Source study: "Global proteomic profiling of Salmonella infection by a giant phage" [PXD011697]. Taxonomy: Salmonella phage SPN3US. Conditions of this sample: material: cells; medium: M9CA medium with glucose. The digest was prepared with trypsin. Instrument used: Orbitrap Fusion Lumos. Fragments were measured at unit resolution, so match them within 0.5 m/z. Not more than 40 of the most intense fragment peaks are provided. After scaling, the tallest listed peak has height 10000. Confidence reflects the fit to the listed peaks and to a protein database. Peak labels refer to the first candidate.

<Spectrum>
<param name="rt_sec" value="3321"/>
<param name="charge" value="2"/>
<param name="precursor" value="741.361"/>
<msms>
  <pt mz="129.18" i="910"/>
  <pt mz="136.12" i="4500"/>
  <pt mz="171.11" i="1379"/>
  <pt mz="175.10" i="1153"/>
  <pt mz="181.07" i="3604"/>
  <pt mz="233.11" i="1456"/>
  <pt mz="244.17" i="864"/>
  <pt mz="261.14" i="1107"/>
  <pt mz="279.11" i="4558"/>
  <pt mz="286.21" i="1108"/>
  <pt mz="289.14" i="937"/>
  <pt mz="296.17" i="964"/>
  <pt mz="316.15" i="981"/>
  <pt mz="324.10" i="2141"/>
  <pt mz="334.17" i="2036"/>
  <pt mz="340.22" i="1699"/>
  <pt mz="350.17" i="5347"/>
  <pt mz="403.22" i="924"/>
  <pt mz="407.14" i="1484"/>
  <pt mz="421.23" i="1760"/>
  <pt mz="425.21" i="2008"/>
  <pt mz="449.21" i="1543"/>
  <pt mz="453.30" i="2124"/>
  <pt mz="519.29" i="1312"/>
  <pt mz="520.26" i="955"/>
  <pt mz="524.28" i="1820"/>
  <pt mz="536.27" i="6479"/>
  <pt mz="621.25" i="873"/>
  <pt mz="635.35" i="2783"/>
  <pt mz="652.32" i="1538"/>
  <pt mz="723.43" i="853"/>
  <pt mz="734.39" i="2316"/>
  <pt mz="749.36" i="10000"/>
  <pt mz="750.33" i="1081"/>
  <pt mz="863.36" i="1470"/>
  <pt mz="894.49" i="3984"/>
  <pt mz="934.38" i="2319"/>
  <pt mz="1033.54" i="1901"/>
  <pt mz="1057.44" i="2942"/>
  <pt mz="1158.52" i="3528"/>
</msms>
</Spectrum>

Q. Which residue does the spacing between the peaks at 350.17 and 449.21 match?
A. Gap of 99.04 observed, consistent with residue mass 99.07 for valine (V).

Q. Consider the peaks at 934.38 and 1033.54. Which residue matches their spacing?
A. The difference is 99.16, which corresponds to valine (V), residue mass 99.07.

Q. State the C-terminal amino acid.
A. Lysine, written K.

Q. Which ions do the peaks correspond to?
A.
749.36	y7
350.17	b3
279.11	b2
635.35	y6-17
934.38	y9
1033.54	y10
421.23	a4
449.21	b4
652.32	y6
863.36	y8
261.14	y3 or b2-18
750.33	y7 13C
129.18	y1-18
244.17	y3-17

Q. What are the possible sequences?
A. YDAVVANPPYMGGK
How sure: almost certain, 99%

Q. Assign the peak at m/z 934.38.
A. m/z 934.38 corresponds to y9, i.e. the last 9 residues (ANPPYMGGK), charge 1+.

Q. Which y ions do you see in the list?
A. y6, y7, y8, y9 and y10.